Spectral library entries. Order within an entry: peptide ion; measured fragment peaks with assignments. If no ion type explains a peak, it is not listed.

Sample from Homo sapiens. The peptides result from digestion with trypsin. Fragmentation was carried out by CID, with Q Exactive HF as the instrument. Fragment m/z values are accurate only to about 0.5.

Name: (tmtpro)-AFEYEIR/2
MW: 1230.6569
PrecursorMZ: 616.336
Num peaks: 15
271.2 6 y2-NH3+
288.2 60 y2+
376.3 8 b1+
523.2 6 b2+
580.3 32 y4+
581.3 10 y4+ isotope
607.4 25 parent-H2O++
652.4 36 b3+
653.3 5 b3+ isotope
815.4 12 b4+
856.4 10 y6+
916.4 5 a5+
944.4 100 b5+
945.4 15 b5+ isotope
1057.5 12 b6+
Confidence: 95%

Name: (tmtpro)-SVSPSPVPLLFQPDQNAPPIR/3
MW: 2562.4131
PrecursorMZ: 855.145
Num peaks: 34
482.3 59 y4+
483.4 9 y4+ isotope
491.3 7 b2+
504.4 7 y9++
553.3 5 y5+
578.3 10 b3+
584.8 11 b9++
632.4 3 b10-H2O++
641.4 37 b10++
667.4 6 y6+
698.6 5 y12++
715.1 37 b11++
744.4 7 b5-H2O+
762.4 9 b5+
779.2 8 b12++
795.4 4 y7+
803.6 25 y14++
827.6 3 b13++
958.6 57 b7+
959.5 20 b7+ isotope
990.5 4 y9-NH3+
1006.3 3 b16++
1007.5 66 y9+
1008.5 24 y9+ isotope
1041.7 100 b17++
1135.6 12 y10+
1136.6 5 y10+ isotope
1168.7 6 b9+
1195.4 15 b20++
1281.7 5 b10+
1282.7 12 y11+
1283.7 4 y11+ isotope
1428.8 6 b11+
1556.9 6 b12+
Confidence: 99%

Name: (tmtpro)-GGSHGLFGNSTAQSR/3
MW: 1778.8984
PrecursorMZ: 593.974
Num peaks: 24
322.3 26 b4++
350.8 100 b5++
407.3 68 b6++
419.3 5 b2+
461.2 8 y4+
480.9 37 b7++
484.5 5 y9++
488.2 5 b3-H2O+
506.3 12 b3+
509.3 17 b8++
562.2 22 y5+
566.4 49 b9++
588.1 21 parent-H2O+++
609.9 10 b10++
643.3 10 b4+
649.3 13 y6+
763.3 16 y7+
803.4 11 b14++
820.3 54 y8+
821.4 15 y8+ isotope
950.4 5 y9-NH3+
967.5 45 y9+
968.4 16 y9+ isotope
1137.5 6 y11+
Confidence: 99%

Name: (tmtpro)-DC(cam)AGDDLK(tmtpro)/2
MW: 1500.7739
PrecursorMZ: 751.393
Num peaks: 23
420.2 38 b1+
451.3 32 y1+
562.3 7 b2-H2O+
564.4 97 y2+
565.5 12 y2+ isotope
580.4 13 b2+
651.3 13 b3+
679.5 64 y3+
708.4 12 b4+
709.5 6 b4+ isotope
742.5 51 parent-H2O++
794.4 13 y4+
823.4 66 b5+
824.3 8 b5+ isotope
851.5 12 y5+
922.5 15 y6+
923.4 7 y6+ isotope
938.4 100 b6+
939.5 12 b6+ isotope
1051.5 29 b7+
1052.5 6 b7+ isotope
1065.6 17 y7-NH3+
1082.5 35 y7+
Confidence: 99%

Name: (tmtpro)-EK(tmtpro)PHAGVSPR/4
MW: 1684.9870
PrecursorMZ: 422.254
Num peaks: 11
391.4 28 b5+++
410.8 16 y8++
433.9 100 b2++
458.3 11 y4+
459.2 4 y4+ isotope
482.3 26 b3++
515.3 59 y5+
516.3 15 y5+ isotope
550.7 31 b4++
586.4 51 y6+ or b5++
723.4 5 y7+
Confidence: 99%

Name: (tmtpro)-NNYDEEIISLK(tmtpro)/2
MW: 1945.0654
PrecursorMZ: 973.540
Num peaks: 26
419.4 13 b1+
451.3 83 y1+
452.3 23 y1+ isotope
533.3 10 b2+
564.4 22 y2+
651.4 100 y3+
652.4 54 y3+ isotope
696.3 13 b3+
764.5 45 y4+
811.4 77 b4+
812.4 51 b4+ isotope
877.6 22 y5+
940.4 23 b5+
965.5 63 parent-NH3++
1006.6 13 y6+
1007.6 10 y6+ isotope
1069.4 33 b6+
1118.7 12 y7-NH3+
1135.7 33 y7+
1182.6 49 b7+
1295.7 40 b8+
1364.6 9 b9-H2O+
1365.6 18 b9-NH3+
1477.7 11 b10-H2O+
1478.7 43 b10-NH3+
1479.8 16 b10-NH3+ isotope
Confidence: 99%